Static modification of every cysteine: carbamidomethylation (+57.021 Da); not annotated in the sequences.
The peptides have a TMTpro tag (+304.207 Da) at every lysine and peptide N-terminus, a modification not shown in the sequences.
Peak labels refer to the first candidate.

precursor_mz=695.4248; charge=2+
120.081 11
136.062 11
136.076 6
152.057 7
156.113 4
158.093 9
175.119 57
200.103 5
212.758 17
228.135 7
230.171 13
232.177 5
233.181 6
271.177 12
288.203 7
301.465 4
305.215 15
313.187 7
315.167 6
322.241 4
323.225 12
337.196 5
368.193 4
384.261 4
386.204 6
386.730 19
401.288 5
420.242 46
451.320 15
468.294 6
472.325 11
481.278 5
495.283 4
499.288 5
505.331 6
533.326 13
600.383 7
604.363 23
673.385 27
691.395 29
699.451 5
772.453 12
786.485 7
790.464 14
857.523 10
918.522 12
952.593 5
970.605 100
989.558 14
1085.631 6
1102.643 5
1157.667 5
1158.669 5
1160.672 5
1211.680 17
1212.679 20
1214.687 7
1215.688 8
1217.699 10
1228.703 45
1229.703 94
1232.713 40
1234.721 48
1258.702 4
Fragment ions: 175.119 y1, 288.203 y2, 401.288 y3, 472.325 y4, 600.383 y5, 699.451 y6, 786.485 y7, 857.523 y8, 970.605 y9, 420.242 b1, 533.326 b2, 604.363 b3, 691.395 b4, 790.464 b5, 918.522 b6, 989.558 b7, 1102.643 b8, 158.093 y1-NH3, 271.177 y2-NH3, 384.261 y3-NH3, 952.593 y9-H2O, 673.385 b4-H2O, 772.453 b5-H2O, 505.331 a2, 200.103 int QA, 228.135 int VQ, 313.187 int QAL, 315.167 int SVQ, 386.204 int ASVQ, 305.215 cleaved tag
Likeliest peptide: DLASVQALLR - very strong, 99%
Modified residues: only the fixed ones; Formula: C55[13C]7H109N15[15N]2O18; Calculated monoisotopic mass: 1388.8312 Da; Matched intensity: 50%; Bonds covered: 9 of 9; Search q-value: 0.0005; Organism: Mus musculus; Neutral mass: 1388.835 Da

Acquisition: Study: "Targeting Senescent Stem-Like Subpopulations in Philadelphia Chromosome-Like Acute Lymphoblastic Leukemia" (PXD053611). The biological source of the sample is Mus musculus. Recorded for this sample: run type: fraction series; material: leukemia cells from xenograft; health: CRLF2-rearranged Ph-like B-cell acute lymphoblastic leukemia; treatment: ruxolitinib in vivo; extract: TiO2 phosphopeptide enrichment; mixed channels: ruxolitinib 0, 3, 7, 28, 56 days in two xenograft models; fraction: 4. Protease: trypsin. Mass spectrometer: Q Exactive HF. Fragmentation method: HCD.